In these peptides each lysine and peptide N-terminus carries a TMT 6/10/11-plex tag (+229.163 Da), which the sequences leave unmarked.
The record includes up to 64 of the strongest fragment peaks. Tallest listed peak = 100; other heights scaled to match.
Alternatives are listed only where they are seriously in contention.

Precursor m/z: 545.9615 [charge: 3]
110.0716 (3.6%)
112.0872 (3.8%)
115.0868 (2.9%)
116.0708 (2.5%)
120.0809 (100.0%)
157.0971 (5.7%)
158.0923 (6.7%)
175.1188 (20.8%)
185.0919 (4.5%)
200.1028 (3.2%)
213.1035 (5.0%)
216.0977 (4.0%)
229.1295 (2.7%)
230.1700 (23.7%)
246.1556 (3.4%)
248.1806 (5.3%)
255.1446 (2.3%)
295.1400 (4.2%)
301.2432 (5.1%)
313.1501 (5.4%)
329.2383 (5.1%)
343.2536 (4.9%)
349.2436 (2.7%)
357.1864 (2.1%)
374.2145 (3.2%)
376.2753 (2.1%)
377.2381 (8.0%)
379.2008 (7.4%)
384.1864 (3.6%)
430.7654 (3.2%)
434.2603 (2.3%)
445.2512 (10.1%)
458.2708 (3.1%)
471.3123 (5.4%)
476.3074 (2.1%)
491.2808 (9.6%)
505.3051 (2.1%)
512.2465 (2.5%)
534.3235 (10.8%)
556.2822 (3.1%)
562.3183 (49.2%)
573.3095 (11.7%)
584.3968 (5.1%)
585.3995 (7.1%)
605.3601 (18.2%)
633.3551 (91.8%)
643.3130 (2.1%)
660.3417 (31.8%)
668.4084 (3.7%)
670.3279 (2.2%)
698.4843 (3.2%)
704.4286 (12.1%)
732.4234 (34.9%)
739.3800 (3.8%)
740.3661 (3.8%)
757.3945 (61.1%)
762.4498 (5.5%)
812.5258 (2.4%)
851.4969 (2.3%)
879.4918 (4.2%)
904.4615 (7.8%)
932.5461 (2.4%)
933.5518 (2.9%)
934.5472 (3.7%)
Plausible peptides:
1. FGGAAVFPSQAQAR	99%
Bonds covered: 13 of 13; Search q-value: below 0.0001; Protein match: Thymidine phosphorylase (TYMP, A0A9L0T2D6); Stretches of unproven order: none
Marked peaks:
imm. R-NH3: 112.0872
imm. F: 120.0809
int. PS-CO: 157.0971
y1-NH3: 158.0923
y1: 175.1188
int. PS: 185.0919
int. QA: 200.1028
int. SQ: 216.0977
y2-NH3: 229.1295
tag ion: 230.1700
y2: 246.1556
int. PSQ-H2O: 295.1400
int. PSQ: 313.1501
a1: 349.2436
y3-NH3: 357.1864
y3: 374.2145
b1: 377.2381
y7^2: 379.2008
int. PSQA: 384.1864
b2: 434.2603
y4: 445.2512
b3: 491.2808
int. PSQAQ: 512.2465
a4: 534.3235
y5-NH3: 556.2822
b4: 562.3183
y5: 573.3095
a5: 605.3601
b5: 633.3551
y6-NH3: 643.3130
y6: 660.3417
a6: 704.4286
b6: 732.4234
y7-H2O: 739.3800
y7-NH3: 740.3661
y7: 757.3945
a7: 851.4969
b7: 879.4918
y8: 904.4615

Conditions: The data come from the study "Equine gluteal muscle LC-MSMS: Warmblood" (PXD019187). Species sampled: Equus caballus. Sample conditions: strain: Warmblood; material: gluteus medius muscle; mixed groups: myofibrillar myopathy and control horses in one TMT10 set; extract: RIPA buffer protein extract, tryptic peptides. For digestion, trypsin was used. MS used: Q Exactive HF.